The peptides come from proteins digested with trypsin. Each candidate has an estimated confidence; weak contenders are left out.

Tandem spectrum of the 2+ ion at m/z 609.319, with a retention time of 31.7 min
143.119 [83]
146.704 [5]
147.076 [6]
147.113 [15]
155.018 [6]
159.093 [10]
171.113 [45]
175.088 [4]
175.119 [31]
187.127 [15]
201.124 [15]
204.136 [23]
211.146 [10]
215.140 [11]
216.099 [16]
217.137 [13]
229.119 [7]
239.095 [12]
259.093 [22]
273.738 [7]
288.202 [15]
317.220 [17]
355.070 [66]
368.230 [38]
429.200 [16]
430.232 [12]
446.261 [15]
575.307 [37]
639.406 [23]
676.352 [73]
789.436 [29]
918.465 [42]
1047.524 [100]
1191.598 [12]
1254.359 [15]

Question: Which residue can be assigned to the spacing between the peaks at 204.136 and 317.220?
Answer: The difference is 113.084, which corresponds to leucine or isoleucine (L/I), residue mass 113.084.

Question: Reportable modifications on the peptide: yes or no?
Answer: Modifications to report: none.

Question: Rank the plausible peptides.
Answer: AVEELTEELGK (high)

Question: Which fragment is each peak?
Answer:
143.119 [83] a_2
146.704 [5] none
147.076 [6] none
147.113 [15] y_1
155.018 [6] none
159.093 [10] none
171.113 [45] b_2
175.088 [4] none
175.119 [31] none
187.127 [15] none
201.124 [15] internal VE-CO
204.136 [23] y_2
211.146 [10] none
215.140 [11] internal LT
216.099 [16] none
217.137 [13] none
229.119 [7] internal VE
239.095 [12] none
259.093 [22] internal EE
273.738 [7] none
288.202 [15] none
317.220 [17] y_3
355.070 [66] none
368.230 [38] none
429.200 [16] b_4
430.232 [12] none
446.261 [15] y_4
575.307 [37] y_5
639.406 [23] none
676.352 [73] y_6
789.436 [29] y_7
918.465 [42] none
1047.524 [100] y_9
1191.598 [12] none
1254.359 [15] none

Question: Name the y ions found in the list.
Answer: y1, y2, y3, y4, y5, y6, y7 and y9.

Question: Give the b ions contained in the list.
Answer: b2 and b4.

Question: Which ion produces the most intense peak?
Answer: m/z 1047.524, ion y_9, the last 9 residues (EELTEELGK), charge 1+.

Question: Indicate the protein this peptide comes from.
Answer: Microtubule-associated protein 70-3 (MAP70.3, Q9ZUA3), residues 113 to 123; it is shared, with other genes numbering 5.